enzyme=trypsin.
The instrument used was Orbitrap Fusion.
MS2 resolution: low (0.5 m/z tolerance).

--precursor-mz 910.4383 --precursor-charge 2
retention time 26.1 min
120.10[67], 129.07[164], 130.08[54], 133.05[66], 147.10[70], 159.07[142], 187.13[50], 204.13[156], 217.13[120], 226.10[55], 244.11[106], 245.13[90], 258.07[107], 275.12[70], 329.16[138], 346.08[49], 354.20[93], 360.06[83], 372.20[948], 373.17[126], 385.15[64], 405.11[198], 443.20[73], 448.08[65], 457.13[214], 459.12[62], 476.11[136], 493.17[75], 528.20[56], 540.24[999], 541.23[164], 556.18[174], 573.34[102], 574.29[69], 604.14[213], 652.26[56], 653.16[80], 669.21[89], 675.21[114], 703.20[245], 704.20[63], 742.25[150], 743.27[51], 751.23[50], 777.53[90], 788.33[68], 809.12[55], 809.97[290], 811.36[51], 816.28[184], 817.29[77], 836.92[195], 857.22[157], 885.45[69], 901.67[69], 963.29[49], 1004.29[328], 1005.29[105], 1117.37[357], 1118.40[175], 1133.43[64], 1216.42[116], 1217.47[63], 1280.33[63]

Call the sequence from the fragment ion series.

The precursor, m/z 910.4383 with charge state 2+, has neutral mass 1818.862 Da.

y ions: C-terminus first, starting mass water plus a proton (19.018):
y1 147.10: +128.08 = K/Q
y2 204.13: +57.03 = G
y3 275.12: +70.99 = A
y4 372.20: +97.08 = P
y5 443.20: +71.00 = A
y6 540.24: +97.04 = P
y8 742.25: +202.01 = perhaps A + M, or D + S, or T + T (order unknown)
y9 857.22: +114.97 = D
y10 1004.29: +147.07 = F
y11 1117.37: +113.08 = L/I
y12 1216.42: +99.05 = V
Remainder from the last y ion to MH+: 603.45 = a gap that this step does not resolve

Here is the b series, read from the N-terminus and starting from a proton (1.007):
b(n) 405.11: +404.10 = a gap that this step does not resolve
b(n) 476.11: +71.00 = A
b(n) 604.14: +128.03 = K/Q
b(n) 703.20: +99.06 = V
b(n) 816.28: +113.08 = L/I
b(n) 963.29: +147.01 = F
b(n) 1280.33: +317.04 = perhaps M + W (order unknown)

Together the steps give {404.10}A(K/Q)VLFD{202.01}PAPAG(K/Q), with each open stretch written as its mass. L = Leu or Ile.

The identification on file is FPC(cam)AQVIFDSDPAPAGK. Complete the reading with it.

404.10 Da is FPC(cam), whose residues add up to 404.152.
202.01 Da is SD, whose residues add up to 202.059.
Peptide mass: 1818.861 Da (calculated).

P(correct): 99%
Assigned peaks: y6 (540.24), y4 (372.20), y11 (1117.37), y10 (1004.29), b6 (703.20), b5 (604.14), b3 (405.11), y16²⁺ (836.92), b7 (816.28), y11 isotope (1118.40), y6 isotope (541.23), y1-H2O (129.07), y9 (857.22), y2 (204.13), y8 (742.25), b4 (476.11), y4 isotope (373.17), a2 (217.13), y12 (1216.42), a6 (675.21), y3-NH3 (258.07), y10 isotope (1005.29), y4-H2O (354.20), b7 isotope (817.29), y5 (443.20), y3 (275.12), y1 (147.10), a4 (448.08), b11 (1280.33), b6 isotope (704.20), y12 isotope (1217.47), y8 isotope (743.27), y2-NH3 (187.13), b8 (963.29)